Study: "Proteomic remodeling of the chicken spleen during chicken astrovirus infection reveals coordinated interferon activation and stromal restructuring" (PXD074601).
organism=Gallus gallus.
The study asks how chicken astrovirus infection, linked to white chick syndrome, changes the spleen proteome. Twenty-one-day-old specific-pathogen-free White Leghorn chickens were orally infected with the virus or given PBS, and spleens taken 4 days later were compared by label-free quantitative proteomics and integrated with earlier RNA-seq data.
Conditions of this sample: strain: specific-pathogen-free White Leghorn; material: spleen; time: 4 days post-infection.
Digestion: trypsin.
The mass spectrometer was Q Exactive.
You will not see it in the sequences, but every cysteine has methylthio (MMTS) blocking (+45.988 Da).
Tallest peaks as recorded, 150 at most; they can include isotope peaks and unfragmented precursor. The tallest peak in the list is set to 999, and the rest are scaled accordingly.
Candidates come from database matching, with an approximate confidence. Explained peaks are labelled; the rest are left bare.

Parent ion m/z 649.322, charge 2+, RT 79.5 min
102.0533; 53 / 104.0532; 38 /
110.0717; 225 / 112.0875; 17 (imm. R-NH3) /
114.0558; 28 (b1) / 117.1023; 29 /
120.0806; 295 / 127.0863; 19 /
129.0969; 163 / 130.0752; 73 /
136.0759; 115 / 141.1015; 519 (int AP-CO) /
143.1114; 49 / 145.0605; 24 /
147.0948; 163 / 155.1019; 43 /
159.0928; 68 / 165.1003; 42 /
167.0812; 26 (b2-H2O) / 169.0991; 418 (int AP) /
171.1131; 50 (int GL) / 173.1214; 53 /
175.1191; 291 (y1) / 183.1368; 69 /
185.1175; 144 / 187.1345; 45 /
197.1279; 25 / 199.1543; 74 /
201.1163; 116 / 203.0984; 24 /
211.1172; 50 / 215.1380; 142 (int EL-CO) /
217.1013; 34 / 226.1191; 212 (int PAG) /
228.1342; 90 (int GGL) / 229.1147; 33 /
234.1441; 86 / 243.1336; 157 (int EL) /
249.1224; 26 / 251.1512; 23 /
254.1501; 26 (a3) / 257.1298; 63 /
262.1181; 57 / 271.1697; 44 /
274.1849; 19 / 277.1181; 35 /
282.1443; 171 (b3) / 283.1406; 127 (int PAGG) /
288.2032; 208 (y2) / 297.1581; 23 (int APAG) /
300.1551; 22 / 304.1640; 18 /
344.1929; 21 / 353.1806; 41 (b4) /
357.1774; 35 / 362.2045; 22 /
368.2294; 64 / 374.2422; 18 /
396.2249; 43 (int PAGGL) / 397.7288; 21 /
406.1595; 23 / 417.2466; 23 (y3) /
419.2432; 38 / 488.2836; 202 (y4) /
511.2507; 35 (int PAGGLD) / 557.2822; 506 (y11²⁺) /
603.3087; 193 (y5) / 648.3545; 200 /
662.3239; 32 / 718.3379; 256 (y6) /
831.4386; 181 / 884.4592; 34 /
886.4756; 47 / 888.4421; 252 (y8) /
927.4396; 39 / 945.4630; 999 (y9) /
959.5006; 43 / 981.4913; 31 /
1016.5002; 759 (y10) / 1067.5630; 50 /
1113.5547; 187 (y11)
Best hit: (+42.01)-AAPAGGLDDAELR
Match confidence: near certain, 99%
PTMs: acetylation on the N-terminus | Elemental formula: C54H88N16O21 | Monoisotopic mass: 1296.6310 Da | Share of listed intensity explained: 64% | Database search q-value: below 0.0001 | Protein match: DNA replication licensing factor MCM3 (MCM3, F1NFJ0) | Observed mass: 1296.629 Da | Order not shown by the fragments: G6-L7